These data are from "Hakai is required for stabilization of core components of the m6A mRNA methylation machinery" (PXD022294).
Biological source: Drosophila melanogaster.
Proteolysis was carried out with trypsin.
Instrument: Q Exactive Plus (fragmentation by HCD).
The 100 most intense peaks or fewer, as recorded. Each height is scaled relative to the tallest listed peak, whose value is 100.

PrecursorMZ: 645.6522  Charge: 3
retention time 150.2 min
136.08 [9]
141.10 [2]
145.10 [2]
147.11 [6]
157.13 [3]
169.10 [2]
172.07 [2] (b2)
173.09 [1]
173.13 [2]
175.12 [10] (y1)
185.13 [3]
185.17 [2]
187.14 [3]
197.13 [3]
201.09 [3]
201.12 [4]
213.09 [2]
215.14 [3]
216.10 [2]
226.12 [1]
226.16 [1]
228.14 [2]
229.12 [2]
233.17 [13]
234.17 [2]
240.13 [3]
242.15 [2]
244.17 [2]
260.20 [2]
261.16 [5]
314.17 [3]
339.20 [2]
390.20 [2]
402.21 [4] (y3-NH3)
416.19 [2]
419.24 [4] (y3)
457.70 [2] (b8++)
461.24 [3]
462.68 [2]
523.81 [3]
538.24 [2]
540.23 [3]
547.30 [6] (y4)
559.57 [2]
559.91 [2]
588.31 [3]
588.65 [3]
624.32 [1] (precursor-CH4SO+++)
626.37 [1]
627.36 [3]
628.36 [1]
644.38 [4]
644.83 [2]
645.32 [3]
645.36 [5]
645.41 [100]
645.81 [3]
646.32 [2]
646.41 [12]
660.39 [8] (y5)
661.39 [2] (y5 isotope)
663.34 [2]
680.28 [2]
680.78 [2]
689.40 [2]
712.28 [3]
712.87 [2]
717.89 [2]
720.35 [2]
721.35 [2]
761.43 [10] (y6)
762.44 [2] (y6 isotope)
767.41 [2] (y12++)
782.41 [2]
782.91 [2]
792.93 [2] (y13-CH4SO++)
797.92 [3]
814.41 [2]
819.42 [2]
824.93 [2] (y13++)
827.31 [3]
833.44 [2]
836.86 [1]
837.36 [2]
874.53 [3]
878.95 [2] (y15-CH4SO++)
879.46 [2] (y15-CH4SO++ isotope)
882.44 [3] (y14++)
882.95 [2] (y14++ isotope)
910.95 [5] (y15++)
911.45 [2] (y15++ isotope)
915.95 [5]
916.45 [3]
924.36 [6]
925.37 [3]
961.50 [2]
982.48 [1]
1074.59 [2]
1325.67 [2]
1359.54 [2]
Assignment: NGDDLRQDM(ox)LTLQMLR (prob. 0.99)
Mods: oxidation on M9; Formula: C78H135N25O28S2; Explained intensity: 19%; Bond coverage: 10 of 15; Measured neutral mass: 1933.935 Da; Stretches of unproven order: L5-D8, M9-L10, M14-L15